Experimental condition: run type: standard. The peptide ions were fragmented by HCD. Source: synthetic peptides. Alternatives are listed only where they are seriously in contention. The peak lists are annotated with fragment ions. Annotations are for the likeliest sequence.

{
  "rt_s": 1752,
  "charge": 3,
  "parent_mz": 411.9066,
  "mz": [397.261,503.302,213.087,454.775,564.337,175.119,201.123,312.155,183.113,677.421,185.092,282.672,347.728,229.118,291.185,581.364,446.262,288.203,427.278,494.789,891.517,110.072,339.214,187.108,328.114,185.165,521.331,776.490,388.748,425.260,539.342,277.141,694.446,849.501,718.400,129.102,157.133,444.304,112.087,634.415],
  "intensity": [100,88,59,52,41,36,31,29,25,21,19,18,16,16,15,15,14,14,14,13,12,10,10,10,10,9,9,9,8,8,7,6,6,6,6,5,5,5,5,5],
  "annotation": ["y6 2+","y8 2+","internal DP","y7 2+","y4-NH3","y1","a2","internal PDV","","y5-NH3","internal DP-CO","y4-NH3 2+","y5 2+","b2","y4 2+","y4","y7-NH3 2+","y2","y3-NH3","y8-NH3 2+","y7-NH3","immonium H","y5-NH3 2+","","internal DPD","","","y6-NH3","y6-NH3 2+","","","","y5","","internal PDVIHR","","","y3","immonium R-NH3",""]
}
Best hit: IDPDVIHRLR (prob. 99%)
Modifications: none
Calculated monoisotopic mass: 1232.6990 Da
Matched intensity: 88%
Bonds covered: 8 of 9
Observed mass: 1232.698 Da